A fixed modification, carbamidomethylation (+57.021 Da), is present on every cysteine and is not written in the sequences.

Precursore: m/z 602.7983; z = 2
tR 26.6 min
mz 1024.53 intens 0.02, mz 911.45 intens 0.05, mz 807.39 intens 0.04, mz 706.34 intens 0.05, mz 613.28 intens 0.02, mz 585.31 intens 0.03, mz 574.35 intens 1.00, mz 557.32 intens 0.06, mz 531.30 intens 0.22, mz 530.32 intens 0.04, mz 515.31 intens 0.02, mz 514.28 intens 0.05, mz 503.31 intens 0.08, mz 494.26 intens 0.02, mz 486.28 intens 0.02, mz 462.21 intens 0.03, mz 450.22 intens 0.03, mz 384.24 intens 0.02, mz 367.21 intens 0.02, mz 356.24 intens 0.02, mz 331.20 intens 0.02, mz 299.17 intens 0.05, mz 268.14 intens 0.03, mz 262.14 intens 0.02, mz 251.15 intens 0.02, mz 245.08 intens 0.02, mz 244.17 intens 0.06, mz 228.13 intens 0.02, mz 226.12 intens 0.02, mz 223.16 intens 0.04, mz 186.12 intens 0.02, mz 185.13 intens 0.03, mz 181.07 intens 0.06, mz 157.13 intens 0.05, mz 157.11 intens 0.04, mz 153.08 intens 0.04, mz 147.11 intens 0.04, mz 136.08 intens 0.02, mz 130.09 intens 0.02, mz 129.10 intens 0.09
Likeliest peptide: [Carbamyl]-HIGQLYSTDK - good, 90%
PTMs: carbamylation on the N-terminus
Calculated monoisotopic mass: 1203.5884 Da
Source protein: LYR motif-containing protein 4 (LYRM4, Q9HD34)
Position in protein: 71-80
Taxon: Homo sapiens
Measured neutral mass: 1203.582 Da
Peak assignments: y1-H2O (129.10) | y1-NH3 (130.09) | immonium Y (136.08) | y1 (147.11) | a1 (153.08) | b1 (181.07) | y2 (262.14) | y4 (450.22) | b4-NH3 (462.21) | y5 (613.28) | y8 (911.45) | y9 (1024.53)

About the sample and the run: Sample from Homo sapiens. The sample: clinical group: histologically normal; time: adult; material: monocytes; extract: basic reversed-phase peptide fractionation; method: basic reversed-phase fractionation, LTQ Orbitrap Elite; fraction: 05. MS2 fragmentation method: HCD.